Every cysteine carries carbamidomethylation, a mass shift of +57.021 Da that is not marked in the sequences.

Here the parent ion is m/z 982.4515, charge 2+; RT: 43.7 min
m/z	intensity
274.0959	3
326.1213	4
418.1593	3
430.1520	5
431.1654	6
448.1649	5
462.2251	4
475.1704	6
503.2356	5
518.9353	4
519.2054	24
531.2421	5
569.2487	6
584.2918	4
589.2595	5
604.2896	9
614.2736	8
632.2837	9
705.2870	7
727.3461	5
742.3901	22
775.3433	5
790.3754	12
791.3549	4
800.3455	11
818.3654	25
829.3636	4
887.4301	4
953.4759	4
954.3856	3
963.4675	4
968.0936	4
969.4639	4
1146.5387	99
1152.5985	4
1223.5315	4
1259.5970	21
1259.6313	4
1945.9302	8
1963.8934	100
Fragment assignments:
418.1593,int(CAW)
430.1520,b3-H2O
448.1649,b3
519.2054,b4
531.2421,int(CAWL)
705.2870,b5
742.3901,y7
790.3754,a6
818.3654,b6
1146.5387,y10
1259.6313,y11
Sequence: WTCAWLPCFPDQGAVR (90%)
Modifications: only the fixed ones
Molecular formula: C89H126N24O23S2
Error: +0.8 ppm
Intensity explained: 45%
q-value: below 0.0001
Protein match: SpsF-related cytidylyltransferase (CCNA_02946, A0A0H3CBW8)
Residues: 173-188
Protein's organism: Caulobacter vibrioides
Precursor neutral mass: 1962.888 Da
Order taken from the database: W1-C3, P7-F9, P10-R16

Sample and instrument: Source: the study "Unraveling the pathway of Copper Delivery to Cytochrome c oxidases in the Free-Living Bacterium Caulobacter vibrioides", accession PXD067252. Origin (species): Caulobacter vibrioides NA1000. Recorded for this sample: strain: NA1000; material: whole cells. The protease here was trypsin. The mass spectrometer was timsTOF Pro.